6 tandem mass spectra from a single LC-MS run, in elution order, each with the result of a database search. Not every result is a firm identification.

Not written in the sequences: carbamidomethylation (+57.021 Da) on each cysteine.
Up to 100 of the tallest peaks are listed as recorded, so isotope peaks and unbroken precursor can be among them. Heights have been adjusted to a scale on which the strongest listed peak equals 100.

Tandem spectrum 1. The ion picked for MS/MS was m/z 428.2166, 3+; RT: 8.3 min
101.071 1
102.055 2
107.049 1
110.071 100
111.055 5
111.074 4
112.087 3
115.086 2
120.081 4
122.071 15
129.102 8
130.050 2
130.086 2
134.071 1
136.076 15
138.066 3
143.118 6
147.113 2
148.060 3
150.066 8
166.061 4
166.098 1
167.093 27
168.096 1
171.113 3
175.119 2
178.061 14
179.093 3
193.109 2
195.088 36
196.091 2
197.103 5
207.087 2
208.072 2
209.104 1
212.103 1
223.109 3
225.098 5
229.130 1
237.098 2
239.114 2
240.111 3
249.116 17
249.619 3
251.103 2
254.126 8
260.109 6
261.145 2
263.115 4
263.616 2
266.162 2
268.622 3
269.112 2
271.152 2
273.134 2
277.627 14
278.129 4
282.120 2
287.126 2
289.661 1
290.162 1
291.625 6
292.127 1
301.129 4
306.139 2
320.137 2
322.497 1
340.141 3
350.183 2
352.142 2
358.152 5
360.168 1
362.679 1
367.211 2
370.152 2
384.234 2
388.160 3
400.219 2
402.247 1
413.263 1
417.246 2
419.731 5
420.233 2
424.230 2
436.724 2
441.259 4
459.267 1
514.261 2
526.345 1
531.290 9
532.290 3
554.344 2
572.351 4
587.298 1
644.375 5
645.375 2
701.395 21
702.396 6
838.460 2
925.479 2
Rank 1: GHYSHGLNRLE
Conf.: near certain, 99%
Modified residues: none
Chemical formula: C55H83N19O17
Calculated monoisotopic mass: 1281.6214 Da
Mass error: +5.1 ppm
Backbone bonds with an ion: 9 of 10
Protein match: Malate dehydrogenase, NAD-dependent (CSKR_113444, A0A8T1LYF9)
Annotation: y1+ (148.060), y2+ (261.145), y3+ (417.246), y4+ (531.290), y5+ (644.375), y6+ (701.395), y7+ (838.460), y7++ (419.731), y8+ (925.479), b2+ (195.088), b3+ (358.152), b5++ (291.625), b6++ (320.137), y1-H2O+ (130.050), y3-NH3+ (400.219), y4-NH3+ (514.261), b3-H2O+ (340.141), a2+ (167.093), int. GL-CO (143.118), int. GL (171.113), int. SH-CO (197.103), int. SH-H2O (207.087), int. YS-CO (223.109), int. SH (225.098), int. YS (251.103), int. NR (271.152), int. HY-CO (273.134), int. SHG (282.120), int. HY (301.129), int. HYS-H2O (370.152), int. LNR (384.234), int. HYS (388.160), int. GLNR (441.259), imm(E) (102.055), imm(H) (110.071), imm(R-NH3) (112.087), imm(Y) (136.076), imm(H) M+1 (111.074), a2+ M+1 (168.096), b2+ M+1 (196.091), b5++ M+1 (292.127), y7++ M+1 (420.233), y4+ M+1 (532.290), y5+ M+1 (645.375), y6+ M+1 (702.396)

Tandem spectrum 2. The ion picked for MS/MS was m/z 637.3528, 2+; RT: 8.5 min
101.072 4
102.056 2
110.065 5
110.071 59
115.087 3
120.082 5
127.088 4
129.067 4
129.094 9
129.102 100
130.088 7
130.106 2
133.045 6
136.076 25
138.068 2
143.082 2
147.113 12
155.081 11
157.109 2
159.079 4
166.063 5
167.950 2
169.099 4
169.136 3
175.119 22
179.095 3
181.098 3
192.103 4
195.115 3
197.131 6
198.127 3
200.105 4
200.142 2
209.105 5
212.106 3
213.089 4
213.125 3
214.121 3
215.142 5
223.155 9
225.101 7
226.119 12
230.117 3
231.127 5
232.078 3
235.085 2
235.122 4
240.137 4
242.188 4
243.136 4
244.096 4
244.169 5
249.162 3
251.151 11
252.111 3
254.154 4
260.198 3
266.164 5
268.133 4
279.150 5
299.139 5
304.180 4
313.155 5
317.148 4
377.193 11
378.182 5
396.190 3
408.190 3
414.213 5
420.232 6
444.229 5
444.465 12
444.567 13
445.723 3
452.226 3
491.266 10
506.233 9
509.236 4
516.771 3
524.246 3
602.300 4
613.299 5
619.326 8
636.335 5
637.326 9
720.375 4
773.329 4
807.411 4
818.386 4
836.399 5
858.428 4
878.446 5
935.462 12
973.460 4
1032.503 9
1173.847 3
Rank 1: LKPGASTQACLK
Conf.: very likely, 90%
Modified residues: only the fixed ones
Chemical formula: C54H96N16O17S
Calculated monoisotopic mass: 1272.6860 Da
Mass error: +4.0 ppm
Backbone bonds with an ion: 10 of 11
Protein match: Dye-decolorizing peroxidase YfeX (CSKR_106515, A0A419PJB7)
Annotation: y1+ (147.113), y2+ (260.198), y3+ (420.232), y4+ (491.266), y5+ (619.326), y6+ (720.375), y7+ (807.411), y8+ (878.446), y9+ (935.462), y10+ (1032.503), y10++ (516.771), b2+ (242.188), y1-H2O+ (129.102), y1-NH3+ (130.088), y5-NH3+ (602.300), imm(Q) (101.072), imm(C(cam)) (133.045), y1-H2O+ M+1 (130.106)

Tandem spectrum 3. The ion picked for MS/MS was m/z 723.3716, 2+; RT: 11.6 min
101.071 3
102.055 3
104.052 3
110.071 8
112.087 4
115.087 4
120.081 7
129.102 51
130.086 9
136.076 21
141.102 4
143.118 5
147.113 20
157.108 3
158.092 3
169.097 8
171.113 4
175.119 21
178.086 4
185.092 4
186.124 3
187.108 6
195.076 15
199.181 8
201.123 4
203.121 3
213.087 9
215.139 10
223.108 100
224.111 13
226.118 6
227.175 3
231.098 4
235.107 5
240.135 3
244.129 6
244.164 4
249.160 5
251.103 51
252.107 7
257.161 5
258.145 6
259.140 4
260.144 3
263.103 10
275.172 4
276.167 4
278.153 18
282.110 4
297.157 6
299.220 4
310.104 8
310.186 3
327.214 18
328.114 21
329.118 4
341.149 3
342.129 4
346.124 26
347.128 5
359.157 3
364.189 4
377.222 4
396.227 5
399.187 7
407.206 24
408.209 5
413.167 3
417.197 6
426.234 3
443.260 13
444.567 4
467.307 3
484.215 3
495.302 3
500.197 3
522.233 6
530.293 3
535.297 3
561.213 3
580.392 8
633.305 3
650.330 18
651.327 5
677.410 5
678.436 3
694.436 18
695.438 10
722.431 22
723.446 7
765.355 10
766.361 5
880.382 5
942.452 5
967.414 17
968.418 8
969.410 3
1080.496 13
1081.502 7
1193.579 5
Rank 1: FDIKPDEASPAQK
Conf.: very likely, 85%
Modified residues: none
Chemical formula: C64H100N16O22
Calculated monoisotopic mass: 1444.7198 Da
Mass error: +6.1 ppm
Backbone bonds with an ion: 6 of 12
Annotation: y1+ (147.113), y2+ (275.172), y4+ (443.260), y5+ (530.293), y9+ (942.452), b2+ (263.103), y1-H2O+ (129.102), y1-NH3+ (130.086), y2-H2O+ (257.161), y2-NH3+ (258.145), y4-NH3+ (426.234), a2+ (235.107), imm(Q) (101.071), imm(E) (102.055), imm(F) (120.081)

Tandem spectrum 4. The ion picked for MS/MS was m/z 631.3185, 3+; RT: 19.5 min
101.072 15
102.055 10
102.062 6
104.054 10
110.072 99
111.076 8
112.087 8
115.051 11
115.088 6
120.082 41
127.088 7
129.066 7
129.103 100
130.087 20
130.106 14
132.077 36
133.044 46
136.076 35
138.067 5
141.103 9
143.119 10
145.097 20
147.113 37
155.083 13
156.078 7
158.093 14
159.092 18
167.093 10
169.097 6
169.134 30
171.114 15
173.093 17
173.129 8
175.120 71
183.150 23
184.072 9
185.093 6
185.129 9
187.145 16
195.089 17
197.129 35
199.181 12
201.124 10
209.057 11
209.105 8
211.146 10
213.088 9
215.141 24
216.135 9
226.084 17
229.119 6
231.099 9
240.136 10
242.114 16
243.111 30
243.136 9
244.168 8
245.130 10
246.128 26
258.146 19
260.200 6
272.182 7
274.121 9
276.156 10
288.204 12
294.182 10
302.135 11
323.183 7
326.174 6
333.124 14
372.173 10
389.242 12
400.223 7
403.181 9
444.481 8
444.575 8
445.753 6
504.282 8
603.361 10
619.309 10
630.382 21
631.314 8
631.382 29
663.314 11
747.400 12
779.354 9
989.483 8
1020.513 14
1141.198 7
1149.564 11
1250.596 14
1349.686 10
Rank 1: TACIPVTECLKDTVER
Conf.: near certain, 99%
Modified residues: only the fixed ones
Chemical formula: C78H134N22O28S2
Calculated monoisotopic mass: 1890.9179 Da
Mass error: +8.3 ppm
Backbone bonds with an ion: 10 of 15
Annotation: y1+ (175.120), y4+ (504.282), y5+ (619.309), y6+ (747.400), y8+ (1020.513), y9+ (1149.564), y10+ (1250.596), y11+ (1349.686), b2+ (173.093), b3+ (333.124), y1-NH3+ (158.093), b2-H2O+ (155.083), a2+ (145.097), p+++ (631.314), imm(E) (102.055), imm(R-NH3) (112.087), imm(C(cam)) (133.044)

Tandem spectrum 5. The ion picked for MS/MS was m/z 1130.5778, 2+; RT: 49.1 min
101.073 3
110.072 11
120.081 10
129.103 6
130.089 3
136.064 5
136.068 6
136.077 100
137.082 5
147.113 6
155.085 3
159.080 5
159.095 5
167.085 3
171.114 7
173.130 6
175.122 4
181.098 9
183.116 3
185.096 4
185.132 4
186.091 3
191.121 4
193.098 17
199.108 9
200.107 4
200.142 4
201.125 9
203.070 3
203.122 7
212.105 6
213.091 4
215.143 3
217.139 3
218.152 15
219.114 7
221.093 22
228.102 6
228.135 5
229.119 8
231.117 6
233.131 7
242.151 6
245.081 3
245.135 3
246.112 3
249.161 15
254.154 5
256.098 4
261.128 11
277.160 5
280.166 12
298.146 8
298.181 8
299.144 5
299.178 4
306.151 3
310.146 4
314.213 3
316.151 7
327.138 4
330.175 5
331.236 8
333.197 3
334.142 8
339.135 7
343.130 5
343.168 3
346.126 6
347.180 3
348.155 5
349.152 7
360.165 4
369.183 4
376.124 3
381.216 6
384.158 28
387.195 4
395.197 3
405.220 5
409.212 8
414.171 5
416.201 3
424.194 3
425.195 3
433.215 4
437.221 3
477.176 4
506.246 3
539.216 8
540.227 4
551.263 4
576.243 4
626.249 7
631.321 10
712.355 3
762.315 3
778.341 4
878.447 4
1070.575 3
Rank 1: no confident match

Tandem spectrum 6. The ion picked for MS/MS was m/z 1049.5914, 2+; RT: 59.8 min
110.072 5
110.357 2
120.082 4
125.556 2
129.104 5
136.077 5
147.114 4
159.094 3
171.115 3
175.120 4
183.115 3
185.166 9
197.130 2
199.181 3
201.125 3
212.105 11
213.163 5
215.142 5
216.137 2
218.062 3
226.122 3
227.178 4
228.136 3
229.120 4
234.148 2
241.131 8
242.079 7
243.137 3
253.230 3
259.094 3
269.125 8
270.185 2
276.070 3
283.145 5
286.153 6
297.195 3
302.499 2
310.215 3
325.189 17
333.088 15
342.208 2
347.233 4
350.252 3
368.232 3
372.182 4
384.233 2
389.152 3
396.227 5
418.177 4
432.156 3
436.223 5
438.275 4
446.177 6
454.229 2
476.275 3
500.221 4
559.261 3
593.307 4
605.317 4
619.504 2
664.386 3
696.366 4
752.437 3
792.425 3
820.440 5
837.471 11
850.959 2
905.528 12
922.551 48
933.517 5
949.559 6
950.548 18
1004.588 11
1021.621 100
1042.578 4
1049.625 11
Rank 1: LVGCDLLTIAPNLLEELSK
Conf.: likely, 80%
Annotation: y1+ (147.114), y2+ (234.148), y3+ (347.233), y4+ (476.275), y5+ (605.317), y9+ (1042.578), y12++ (664.386), b2+ (213.163), b3+ (270.185), y1-H2O+ (129.104), y2-H2O+ (216.137), a2+ (185.166)

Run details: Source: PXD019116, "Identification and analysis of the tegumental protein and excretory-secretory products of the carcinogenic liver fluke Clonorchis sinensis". The study covers Rattus norvegicus and Clonorchis sinensis. Proteome characterisation of adult Clonorchis sinensis liver flukes, a carcinogenic parasite, to find excretory-secretory products, tegument proteins and outer surface proteins. Three fractions were each analysed once: 6-h culture supernatant, sequentially extracted tegument, and surface-biotinylated proteins purified by streptavidin. Sample details: time: adult stage. The digest was prepared with trypsin. For these measurements the instrument was LTQ Orbitrap Elite.